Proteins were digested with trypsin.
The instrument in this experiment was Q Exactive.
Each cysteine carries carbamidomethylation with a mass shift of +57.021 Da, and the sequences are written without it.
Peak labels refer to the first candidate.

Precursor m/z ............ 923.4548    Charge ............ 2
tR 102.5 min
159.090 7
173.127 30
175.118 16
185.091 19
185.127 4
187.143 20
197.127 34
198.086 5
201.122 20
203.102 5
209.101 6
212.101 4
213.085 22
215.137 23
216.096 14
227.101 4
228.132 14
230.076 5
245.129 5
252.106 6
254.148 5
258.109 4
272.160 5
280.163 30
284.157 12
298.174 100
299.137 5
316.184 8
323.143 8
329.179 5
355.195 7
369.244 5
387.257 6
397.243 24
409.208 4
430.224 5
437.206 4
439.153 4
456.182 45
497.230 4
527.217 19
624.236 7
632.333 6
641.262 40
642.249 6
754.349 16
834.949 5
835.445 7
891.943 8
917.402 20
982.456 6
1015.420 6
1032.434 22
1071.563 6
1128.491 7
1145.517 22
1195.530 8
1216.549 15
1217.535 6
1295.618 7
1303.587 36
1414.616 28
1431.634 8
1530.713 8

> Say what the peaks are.
456.182 -> y4, 527.217 -> y5, 641.262 -> y6, 754.349 -> y7, 917.402 -> y8, 1032.434 -> y9, 1145.517 -> y10, 1216.549 -> y11, 1303.587 -> y12, 1431.634 -> y13, 1530.713 -> y14, 215.137 -> b2, 316.184 -> b3, 439.153 -> y4-NH3, 624.236 -> y6-NH3, 1015.420 -> y9-NH3, 1128.491 -> y10-NH3, 1414.616 -> y13-NH3, 197.127 -> b2-H2O, 298.174 -> b3-H2O, 397.243 -> b4-H2O, 187.143 -> a2, 173.127 -> int TV-CO, 185.091 -> int TT-H2O, 185.127 -> int AI, 198.086 -> int QS-H2O, 201.122 -> int TV, 203.102 -> int TT, 209.101 -> int AH, 216.096 -> int QS, 228.132 -> int VQ, 230.076 -> int ND, 252.106 -> int HN, 254.148 -> int SAI-H2O, 272.160 -> int SAI, 323.143 -> int NAH, 329.179 -> int TVQ, 430.224 -> int TTVQ

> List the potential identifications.
ITTVQSAIDYINAHNDA
Probability: 99%

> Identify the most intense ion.
m/z 298.174 is assigned as b3-H2O, that is, the first 3 residues (ITT), charge 1+ after loss of water.

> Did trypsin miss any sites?
None were missed.

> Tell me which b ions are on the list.
b2 and b3.

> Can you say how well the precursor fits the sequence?
Calculation gives m/z 923.4525, hence an error of +2.5 ppm.